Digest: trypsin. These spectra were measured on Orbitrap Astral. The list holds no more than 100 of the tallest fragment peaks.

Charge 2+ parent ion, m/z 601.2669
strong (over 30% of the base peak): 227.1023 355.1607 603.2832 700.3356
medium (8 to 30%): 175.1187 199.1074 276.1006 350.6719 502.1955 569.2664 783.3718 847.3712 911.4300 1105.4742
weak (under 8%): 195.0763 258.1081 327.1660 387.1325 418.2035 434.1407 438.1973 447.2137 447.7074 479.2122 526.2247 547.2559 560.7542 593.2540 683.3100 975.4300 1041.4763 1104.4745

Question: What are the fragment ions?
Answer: y1 (175.1187), y3 (418.2035), y5 (603.2832), y6 (700.3356), y6++ (350.6719), y7 (847.3712), y8 (975.4300), y9 (1104.4745), b2 (227.1023), b3 (355.1607), b4 (502.1955), y6-NH3 (683.3100), y7-CH4SO (783.3718), y8-CH4SO (911.4300), y8-H2O++ (479.2122), b4-CH4SO (438.1973), a2 (199.1074), a3 (327.1660), precursor-CH4SO++ (569.2664), EQ internal (258.1081), QM(ox) internal (276.1006), PGQQD internal (526.2247)

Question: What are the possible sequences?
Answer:
  PEQM(ox)PGQQDR	0.99

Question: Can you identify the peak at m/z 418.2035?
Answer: The ion observed at m/z 418.2035 is y3. It represents the last 3 residues (QDR), charge 1+.

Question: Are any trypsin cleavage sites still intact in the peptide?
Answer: No, none.

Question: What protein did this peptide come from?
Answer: Protein-methionine-sulfoxide reductase catalytic subunit MsrP (msrP, Q8XB74), residues 185 to 194.